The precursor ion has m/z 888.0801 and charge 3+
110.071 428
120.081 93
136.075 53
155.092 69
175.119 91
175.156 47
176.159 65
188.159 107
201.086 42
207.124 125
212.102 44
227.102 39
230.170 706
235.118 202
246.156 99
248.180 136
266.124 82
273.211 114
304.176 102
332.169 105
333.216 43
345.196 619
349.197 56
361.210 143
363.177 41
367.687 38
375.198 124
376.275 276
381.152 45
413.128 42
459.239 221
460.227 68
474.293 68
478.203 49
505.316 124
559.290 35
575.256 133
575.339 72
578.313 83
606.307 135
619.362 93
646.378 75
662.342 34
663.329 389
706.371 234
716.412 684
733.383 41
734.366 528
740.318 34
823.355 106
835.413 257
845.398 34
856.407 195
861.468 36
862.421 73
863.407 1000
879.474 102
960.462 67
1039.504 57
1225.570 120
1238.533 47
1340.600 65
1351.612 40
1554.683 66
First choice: (+229.16)-N(+0.98)NFGAEPPHQN(+0.98)GEC(+57.02)YPNEK(+229.16), probability 0.95
Modifications: a TMT 6/10/11-plex tag on the N-terminus, deamidation on N1, deamidation on N11, carbamidomethylation on C14 and a TMT 6/10/11-plex tag on K19; Molecular formula: C109[13C]8H170N28[15N]2O39S; Precursor error: +0.5 ppm; Matched intensity: 77%; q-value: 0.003; Taxon: Homo sapiens; Precursor neutral mass: 2661.218 Da
Explained peaks: 863.407 b(6)+; 230.170 whole tag; 716.412 y(4)+; 345.196 b(1)+; 734.366 b(5)+; 110.071 imm. H; 663.329 b(4)+; 376.275 y(1)+; 835.413 a(6)+; 706.371 a(5)+; 459.239 b(2)+; 235.118 int PH; 606.307 b(3)+; 575.256 int PPHQN(+0.98); 207.124 int PH-CO; 505.316 y(2)+; 1225.570 y(8)+; 332.169 int PPH; 879.474 y(5)+; 619.362 y(3)+; 120.081 imm. F; 578.313 a(3)+; 266.124 int HQ; 460.227 int PPHQ; 960.462 b(7)+; 1340.600 y(9)+; 1039.504 y(6)+; 136.075 imm. Y; 478.203 int PHQN(+0.98); 381.152 int HQN(+0.98); 212.102 int PN; 201.086 int AE; 363.177 int PHQ; 227.102 int EP; 861.468 y(5)-H2O+; 845.398 b(6)-H2O+

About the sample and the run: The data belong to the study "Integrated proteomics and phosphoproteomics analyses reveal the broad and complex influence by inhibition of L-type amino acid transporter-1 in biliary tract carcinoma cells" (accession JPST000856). The biological source of the sample is Homo sapiens. Recorded for this sample: strain: KKU-213; material: biliary tract cancer cells; extract: whole proteome. Proteolytic enzyme: trypsin. Spectra from Q Exactive.